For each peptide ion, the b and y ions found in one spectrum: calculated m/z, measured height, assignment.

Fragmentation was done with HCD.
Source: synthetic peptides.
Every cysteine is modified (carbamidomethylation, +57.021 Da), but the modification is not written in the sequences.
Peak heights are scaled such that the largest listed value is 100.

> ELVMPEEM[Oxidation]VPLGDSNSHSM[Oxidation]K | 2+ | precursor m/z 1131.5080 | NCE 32
243.134 81 b2
342.202 57 b3
381.180 8 y3
473.243 8 b4
806.346 22 y7
895.390 27 y16(2+)
960.910 10 y17(2+)
978.395 14 y9
1188.531 100 y11
1287.600 12 y12
1789.773 11 y16

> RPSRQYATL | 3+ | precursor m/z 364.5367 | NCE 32
132.102 88 y1
233.150 19 y2
249.151 28 b4(2+)
254.161 8 b2
313.180 95 b5(2+)
394.712 100 b6(2+)
430.230 50 b7(2+)
467.250 53 y4
480.754 13 b8(2+)
497.294 12 b4
788.416 10 b6

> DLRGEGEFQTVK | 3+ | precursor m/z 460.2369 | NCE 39
147.113 100 y1
193.113 3 b3(2+)
229.118 7 b2
238.147 2 y4(2+)
246.181 32 y2
286.145 2 b5(2+)
311.682 4 y5(2+)
347.229 54 y3
385.219 22 b3
442.241 12 b4
475.287 28 y4
571.283 40 b5
575.796 4 y10(2+)
622.356 45 y5
628.305 65 b6
751.398 3 y6
757.348 63 b7
808.420 5 y7
904.416 5 b8

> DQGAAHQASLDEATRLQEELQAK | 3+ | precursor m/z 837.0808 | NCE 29
147.113 90 y1
218.150 79 y2
244.093 60 b2
301.114 58 b3
346.208 38 y3
372.151 34 b4
459.293 44 y4
580.247 58 b6
643.857 24 y11(2+)
708.306 25 b7
717.378 36 y6
779.343 25 b8
865.950 49 y15(2+)
896.932 35 b17(2+)
901.468 100 y16(2+)
961.454 68 b18(2+)
965.497 90 y17(2+)
1025.975 94 b19(2+)
1034.027 46 y18(2+)
1069.545 72 y19(2+)
1082.517 40 b20(2+)
1146.546 51 b21(2+)
1182.065 44 b22(2+)

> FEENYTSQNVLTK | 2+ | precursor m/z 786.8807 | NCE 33
147.113 26 y1
248.160 65 y2
277.118 100 b2
361.245 63 y3
406.161 20 b3
460.313 14 y4
520.204 13 b4
574.356 21 y5
683.267 12 b5
702.414 9 y6
784.315 3 b6
789.446 44 y7
890.494 70 y8
1053.557 23 y9
1113.448 1 b9
1167.600 16 y10
1212.517 2 b10
1296.643 13 y11
1425.686 1 y12
1426.649 1 b12

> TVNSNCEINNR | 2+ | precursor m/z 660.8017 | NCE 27
175.119 6 y1
201.123 52 b2
289.162 12 y2
315.166 18 b3
402.198 6 b4
403.205 46 y3
460.206 7 y7(2+)
503.722 6 y8(2+)
516.289 20 y4
560.744 49 y9(2+)
610.278 4 y10(2+)
645.331 25 y5
676.272 3 b6
805.362 41 y6
919.405 39 y7
1006.437 49 y8
1120.480 100 y9

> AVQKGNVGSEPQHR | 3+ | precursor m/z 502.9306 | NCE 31
171.113 19 b2
175.119 21 y1
269.148 55 y4(2+)
312.178 11 y2
405.696 14 y7(2+)
440.236 12 y3
537.289 100 y4
540.763 13 y10(2+)
598.331 12 b6
604.810 13 y11(2+)
666.332 18 y5
668.839 21 y12(2+)
753.364 24 y6
810.385 36 y7